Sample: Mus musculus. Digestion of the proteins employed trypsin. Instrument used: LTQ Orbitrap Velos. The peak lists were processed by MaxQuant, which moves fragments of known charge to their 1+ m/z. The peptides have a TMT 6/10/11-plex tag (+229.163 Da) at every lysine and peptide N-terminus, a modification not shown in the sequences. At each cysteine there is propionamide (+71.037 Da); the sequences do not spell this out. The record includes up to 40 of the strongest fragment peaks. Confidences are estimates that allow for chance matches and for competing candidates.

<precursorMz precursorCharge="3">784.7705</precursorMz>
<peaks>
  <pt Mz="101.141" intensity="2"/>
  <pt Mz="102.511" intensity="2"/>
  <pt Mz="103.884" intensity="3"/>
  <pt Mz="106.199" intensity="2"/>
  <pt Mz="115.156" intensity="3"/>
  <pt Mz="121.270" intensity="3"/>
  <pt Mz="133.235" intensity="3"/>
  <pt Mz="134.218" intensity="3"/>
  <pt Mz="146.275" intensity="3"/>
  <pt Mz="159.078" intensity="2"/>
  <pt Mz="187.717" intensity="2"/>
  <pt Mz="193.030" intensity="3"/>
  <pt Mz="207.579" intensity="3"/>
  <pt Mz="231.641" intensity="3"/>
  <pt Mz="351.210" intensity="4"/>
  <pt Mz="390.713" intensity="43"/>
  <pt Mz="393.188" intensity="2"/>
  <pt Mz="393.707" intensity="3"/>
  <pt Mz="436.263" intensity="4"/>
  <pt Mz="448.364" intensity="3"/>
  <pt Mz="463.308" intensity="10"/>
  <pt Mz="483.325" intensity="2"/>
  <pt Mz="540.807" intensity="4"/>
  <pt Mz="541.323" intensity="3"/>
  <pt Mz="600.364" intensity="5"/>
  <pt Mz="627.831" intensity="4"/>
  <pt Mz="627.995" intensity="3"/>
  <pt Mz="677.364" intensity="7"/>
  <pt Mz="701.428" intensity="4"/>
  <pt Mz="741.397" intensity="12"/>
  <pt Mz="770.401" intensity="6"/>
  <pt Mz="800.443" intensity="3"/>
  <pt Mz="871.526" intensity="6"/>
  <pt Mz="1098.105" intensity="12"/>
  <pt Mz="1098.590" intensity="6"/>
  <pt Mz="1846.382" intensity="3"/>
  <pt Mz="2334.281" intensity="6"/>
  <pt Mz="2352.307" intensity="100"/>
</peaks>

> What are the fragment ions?
463.308 -> y2, 600.364 -> y3, 351.210 -> y4(2+), 871.526 -> y6, 436.263 -> y6(2+), 540.807 -> b5(2+), 627.831 -> b6(2+), 677.364 -> b7(2+), 741.397 -> b8(2+), 2352.307 -> p

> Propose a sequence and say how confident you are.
{"KYNTDCVQGLTHSK": "confident"}

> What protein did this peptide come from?
Sodium/potassium-transporting ATPase subunit alpha-3 (Atp1a3, Q6PIC6), residues 44 to 57.

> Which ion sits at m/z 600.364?
The ion at m/z 600.364 is y3, corresponding to the last 3 residues (HSK), charge 1+.

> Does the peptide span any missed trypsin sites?
1 found, after K1.